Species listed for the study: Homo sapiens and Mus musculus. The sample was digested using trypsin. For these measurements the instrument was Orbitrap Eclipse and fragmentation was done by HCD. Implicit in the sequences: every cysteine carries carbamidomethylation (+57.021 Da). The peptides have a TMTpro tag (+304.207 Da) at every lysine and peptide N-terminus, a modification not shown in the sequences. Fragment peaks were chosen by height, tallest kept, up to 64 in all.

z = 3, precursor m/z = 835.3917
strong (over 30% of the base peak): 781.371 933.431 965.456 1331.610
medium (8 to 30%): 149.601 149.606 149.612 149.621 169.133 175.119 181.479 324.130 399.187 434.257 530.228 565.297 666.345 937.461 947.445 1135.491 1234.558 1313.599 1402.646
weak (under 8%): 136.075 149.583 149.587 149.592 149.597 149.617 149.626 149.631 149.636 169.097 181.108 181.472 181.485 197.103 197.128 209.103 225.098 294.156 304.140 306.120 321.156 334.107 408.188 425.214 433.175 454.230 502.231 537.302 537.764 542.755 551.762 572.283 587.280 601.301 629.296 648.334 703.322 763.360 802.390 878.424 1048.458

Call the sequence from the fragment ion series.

The precursor has m/z 835.3917 and charge 3+, which gives a neutral mass of 2503.153 Da.

y ladder from the C-terminus, baseline water + proton = 19.018:
y1 175.119: +156.101 = R
y3 425.214: +250.095 = a gap (could be S + Y, in either order)
y4 572.283: +147.069 = F
y5 703.322: +131.039 = M
y6 802.390: +99.068 = V
y7 933.431: +131.041 = M
y8 1048.458: +115.027 = D
y9 1135.491: +87.033 = S
y10 1234.558: +99.067 = V
y11 1331.610: +97.052 = P
y12 1402.646: +71.036 = A
Step from the final y ion to the whole peptide (MH+): 1101.51 = a stretch that the mass alone does not identify

b ions read from the N-terminal end; the starting point is a proton (1.007):
b1 434.257: +433.250 = E with the terminal +304.21
b2 565.297: +131.040 = M
b3 666.345: +101.048 = T
b4 781.371: +115.026 = D
b5 878.424: +97.053 = P
b6 965.456: +87.032 = S

Given the precursor mass, the b ion at 965.456 and the y ion at 1402.646 break bonds that are 137.07 apart: H

These steps get as far as EMTDPSHAPVSDMVMF<250.095>R, leaving the gaps open.

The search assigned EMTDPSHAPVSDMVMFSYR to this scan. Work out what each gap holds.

SY accounts for the 250.095 gap (calc. 250.095).
The peptide's calculated mass is 2503.151 Da.

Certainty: 0.99
Fragment assignments: {"136.075": "imm. Y", "169.097": "internal AP", "169.133": "internal PV-CO", "175.119": "y1", "181.108": "internal HA-CO", "197.103": "internal SH-CO", "197.128": "internal PV", "209.103": "internal HA", "225.098": "internal SH", "321.156": "y2-NH3", "334.107": "internal SDM", "399.187": "internal PVSD", "408.188": "y3-NH3", "425.214": "y3", "433.175": "internal VSDM", "434.257": "b1", "530.228": "internal PVSDM", "537.302": "a2", "542.755": "b7-H2O++", "551.762": "b7++", "565.297": "b2", "572.283": "y4", "587.280": "b8++", "629.296": "internal PVSDMV", "648.334": "b3-H2O", "666.345": "b3", "703.322": "y5", "763.360": "b4-H2O", "781.371": "b4", "802.390": "y6", "878.424": "b5", "933.431": "y7", "937.461": "a6", "947.445": "b6-H2O", "965.456": "b6", "1048.458": "y8", "1135.491": "y9", "1234.558": "y10", "1313.599": "y11-H2O", "1331.610": "y11", "1402.646": "y12"}